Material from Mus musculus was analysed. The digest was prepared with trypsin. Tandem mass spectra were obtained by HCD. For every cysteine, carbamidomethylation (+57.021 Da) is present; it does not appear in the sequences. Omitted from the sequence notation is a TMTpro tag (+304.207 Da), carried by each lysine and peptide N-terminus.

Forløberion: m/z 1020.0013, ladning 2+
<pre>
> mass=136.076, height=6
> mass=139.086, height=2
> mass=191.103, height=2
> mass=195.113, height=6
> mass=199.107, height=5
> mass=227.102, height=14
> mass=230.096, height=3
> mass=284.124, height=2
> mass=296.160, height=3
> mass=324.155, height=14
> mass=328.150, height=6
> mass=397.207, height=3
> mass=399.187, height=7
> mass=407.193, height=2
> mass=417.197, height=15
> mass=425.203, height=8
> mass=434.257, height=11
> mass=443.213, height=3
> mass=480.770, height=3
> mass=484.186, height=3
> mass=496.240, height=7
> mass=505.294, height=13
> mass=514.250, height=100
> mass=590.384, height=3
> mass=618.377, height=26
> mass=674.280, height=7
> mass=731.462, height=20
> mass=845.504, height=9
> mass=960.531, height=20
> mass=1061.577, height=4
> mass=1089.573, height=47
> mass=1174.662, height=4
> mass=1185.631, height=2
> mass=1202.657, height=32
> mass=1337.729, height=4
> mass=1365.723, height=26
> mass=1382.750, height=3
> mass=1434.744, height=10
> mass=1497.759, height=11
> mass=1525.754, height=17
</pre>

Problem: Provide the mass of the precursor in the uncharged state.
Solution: First m/z − 1.00728, then × 2: 2037.988 Da.

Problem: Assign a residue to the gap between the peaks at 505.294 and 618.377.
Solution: Delta = 113.083; match: leucine or isoleucine (L/I) (residue mass 113.084).

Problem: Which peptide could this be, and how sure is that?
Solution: EAILNDEIYCPPETA
Chance of being right: 99%

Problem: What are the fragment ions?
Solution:
m/z 136.08: imm. Y
m/z 191.10: y2+
m/z 195.11: int PP
m/z 199.11: int PE-CO
m/z 227.10: int PE
m/z 324.16: int PPE
m/z 328.15: int PET
m/z 399.19: y4-H2O+
m/z 417.20: y4+
m/z 425.20: int PPET
m/z 434.26: b1+
m/z 484.19: int CPPE
m/z 496.24: y5-H2O+
m/z 505.29: b2+
m/z 514.25: y5+
m/z 590.38: a3+
m/z 618.38: b3+
m/z 674.28: y6+
m/z 731.46: b4+
m/z 845.50: b5+
m/z 960.53: b6+
m/z 1061.58: a7+
m/z 1089.57: b7+
m/z 1174.66: a8+
m/z 1185.63: b8-NH3+
m/z 1202.66: b8+
m/z 1337.73: a9+
m/z 1365.72: b9+
m/z 1497.76: a10+
m/z 1525.75: b10+

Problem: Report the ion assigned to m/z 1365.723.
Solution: m/z 1365.723 is due to b9+, that is, the first 9 residues (EAILNDEIY), charge 1+.

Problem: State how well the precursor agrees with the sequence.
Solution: The m/z calculates to 1020.0018, so the error is -0.4 ppm.

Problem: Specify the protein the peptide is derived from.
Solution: Radixin (Rdx, P26043), residues 108 to 122.

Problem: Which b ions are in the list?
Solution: b1, b2, b3, b4, b5, b6, b7, b8, b9 and b10.